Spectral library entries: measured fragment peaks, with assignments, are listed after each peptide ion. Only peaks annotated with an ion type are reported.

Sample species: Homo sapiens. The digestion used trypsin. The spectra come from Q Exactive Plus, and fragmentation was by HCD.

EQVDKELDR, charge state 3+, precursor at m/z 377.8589
102.055	27.6 [a1]
112.087	6.0 [immonium R-NH3]
158.093	8.5 [y1-NH3]
175.119	83.0 [y1]
240.098	40.9 [b2-H2O]
244.129	18.1 [internal DK]
273.118	11.1 [y2-NH3]
290.146	37.9 [y2]
322.175	16.6 [y5-NH3++]
330.688	28.8 [y5++]
373.173	7.9 [internal DKE]
388.201	30.3 [y6++]
403.230	71.1 [y3]
437.735	7.1 [y7++]
493.251	18.6 [y8-NH3++]
514.262	30.4 [y4-H2O]
532.272	100.0 [y4]
583.270	5.0 [b5-NH3]
660.369	24.2 [y5]
775.395	23.2 [y6]
Confidence in the match: almost certain

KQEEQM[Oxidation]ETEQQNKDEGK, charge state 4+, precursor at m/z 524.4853
101.071	37.9 [immonium Q]
102.055	40.9 [immonium E]
129.102	100.0 [y1-H2O]
130.086	19.1 [y1-NH3]
147.113	22.3 [y1]
185.092	12.5 [b3-NH3++]
186.124	12.2 [y2-H2O]
203.102	17.9 [internal ET-CO]
204.134	67.4 [y2]
213.087	18.1 [internal ET-H2O]
231.098	14.1 [internal ET]
239.150	12.7 [b2-H2O]
240.098	23.3 [internal QE-H2O]
240.134	15.5 [b2-NH3]
257.161	19.4 [b2]
258.108	14.4 [internal QE]
259.073	10.3 [internal M[Oxidation]E-H2O]
277.085	11.0 [internal M[Oxidation]E]
315.167	36.1 [y3-H2O]
333.177	41.5 [y3]
368.192	11.8 [b3-H2O]
369.140	10.8 [internal QEE-H2O]
386.206	14.2 [b3]
387.151	11.8 [internal QEE]
448.203	34.8 [y4]
464.727	16.7 [y8-H2O++]
465.223	23.9 [y8-NH3++]
473.732	7.5 [y8++]
497.239	16.6 [b4-H2O]
498.226	9.3 [b4-NH3]
515.249	26.0 [b4]
529.250	17.5 [y9-H2O++]
538.254	10.8 [y9++]
576.302	16.0 [y5]
588.779	33.1 [y10++]
625.294	10.5 [b5-H2O]
626.279	18.3 [b5-NH3]
643.305	28.8 [b5]
644.298	28.5 [y11-H2O++]
653.298	15.2 [y11++]
673.307	7.7 [y6-NH3]
690.344	27.5 [y6]
801.374	16.4 [y7-NH3]
818.397	12.8 [y7]
929.432	13.5 [y8-NH3]
946.453	7.6 [y8]
Confidence in the match: almost certain

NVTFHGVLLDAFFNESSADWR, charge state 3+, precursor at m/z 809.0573
110.071	14.7 [immonium H]
120.081	100.0 [immonium F]
159.091	5.2 [immonium W]
175.119	11.4 [y1]
186.123	10.9 [a2]
187.071	3.6 [internal DA]
214.118	9.2 [b2]
226.083	3.4 [internal NE-H2O]
244.092	7.6 [internal NE]
262.118	8.5 [internal FN]
361.197	63.6 [y2]
634.291	12.1 [y5]
656.315	6.3 [b6]
704.304	3.9 [y6-NH3]
721.325	26.4 [y6]
755.381	11.8 [b7]
850.366	10.0 [y7]
868.459	9.8 [b8]
964.404	19.4 [y8]
1096.571	13.3 [b10]
1111.472	13.9 [y9]
1167.615	21.6 [b11]
1314.668	4.6 [b12]
Confidence in the match: almost certain

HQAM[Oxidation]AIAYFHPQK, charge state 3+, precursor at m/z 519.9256
101.071	22.9 [immonium Q]
110.072	100.0 [immonium H]
120.081	42.6 [immonium F]
129.102	83.1 [y1-H2O]
130.086	31.8 [y1-NH3]
136.076	44.6 [immonium Y]
147.113	36.9 [y1]
242.602	12.4 [b4++]
258.143	9.7 [y2-NH3]
266.125	15.1 [b2]
372.224	15.7 [y3]
484.196	19.2 [b4]
555.229	16.4 [b5]
819.415	10.4 [y6]
890.450	9.5 [y7]
Confidence in the match: almost certain

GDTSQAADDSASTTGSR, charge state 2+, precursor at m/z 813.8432
101.071	17.7 [immonium Q]
112.087	10.8 [immonium R-NH3]
173.056	12.1 [b2]
175.119	35.9 [y1]
274.102	21.1 [b3]
343.123	30.3 [b4-H2O]
420.217	16.1 [y4]
542.218	11.9 [b6-H2O]
608.298	22.7 [y6]
613.259	13.7 [b7-H2O]
624.772	14.7 [y13-H2O++]
679.337	16.0 [y7]
766.373	70.3 [y8]
881.388	43.8 [y9]
996.420	78.3 [y10]
1067.465	95.0 [y11]
1138.495	100.0 [y12]
Confidence in the match: almost certain